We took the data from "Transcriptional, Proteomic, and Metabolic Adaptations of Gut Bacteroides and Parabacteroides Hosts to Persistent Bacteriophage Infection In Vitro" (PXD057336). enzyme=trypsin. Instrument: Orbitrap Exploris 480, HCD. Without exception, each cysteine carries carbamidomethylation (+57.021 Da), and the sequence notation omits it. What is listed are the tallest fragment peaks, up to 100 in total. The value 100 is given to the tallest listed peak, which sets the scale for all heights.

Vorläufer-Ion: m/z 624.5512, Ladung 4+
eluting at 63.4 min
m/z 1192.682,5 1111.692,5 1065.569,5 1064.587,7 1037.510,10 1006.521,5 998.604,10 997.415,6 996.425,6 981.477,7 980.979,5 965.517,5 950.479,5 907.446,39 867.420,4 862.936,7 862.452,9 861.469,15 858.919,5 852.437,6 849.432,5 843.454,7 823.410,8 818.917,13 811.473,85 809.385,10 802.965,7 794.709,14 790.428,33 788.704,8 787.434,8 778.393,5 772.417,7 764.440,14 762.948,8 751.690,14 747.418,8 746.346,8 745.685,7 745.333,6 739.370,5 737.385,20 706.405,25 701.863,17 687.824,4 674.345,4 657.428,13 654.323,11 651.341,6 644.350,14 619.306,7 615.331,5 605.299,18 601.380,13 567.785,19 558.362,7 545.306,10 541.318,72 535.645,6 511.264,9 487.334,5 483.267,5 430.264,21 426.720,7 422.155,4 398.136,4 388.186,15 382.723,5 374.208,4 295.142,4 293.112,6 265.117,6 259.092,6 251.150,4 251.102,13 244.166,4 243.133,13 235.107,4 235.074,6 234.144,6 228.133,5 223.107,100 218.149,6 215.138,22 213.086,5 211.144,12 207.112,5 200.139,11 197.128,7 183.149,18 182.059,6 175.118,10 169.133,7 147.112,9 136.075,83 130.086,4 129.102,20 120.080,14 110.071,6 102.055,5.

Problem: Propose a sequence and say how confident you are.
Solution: IEEYFPVKDENTDRDPMLQR, firm, 99%

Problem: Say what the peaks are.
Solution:
102.055: immonium E
120.080: immonium F
136.075: immonium Y
175.118: y1
215.138: a2
243.133: b2
422.155: int. EEY
605.299: y15+++
644.350: y5
654.323: y16+++
687.824: y11++
745.333: y12++
751.690: y18+++
794.709: y19+++
809.385: y13++
858.919: y14++
907.446: y15++
980.979: y16++
981.477: y16++ M+1
1006.521: b8

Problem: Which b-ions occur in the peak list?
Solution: b2 and b8.

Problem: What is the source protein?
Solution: Phosphoribosylformylglycinamidine synthase (purL, A0AAQ0RRG0, Bacteroides intestinalis), residues 78 to 97.

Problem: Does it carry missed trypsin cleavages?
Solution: The chain stayed uncut after K8 and R14, which makes 2.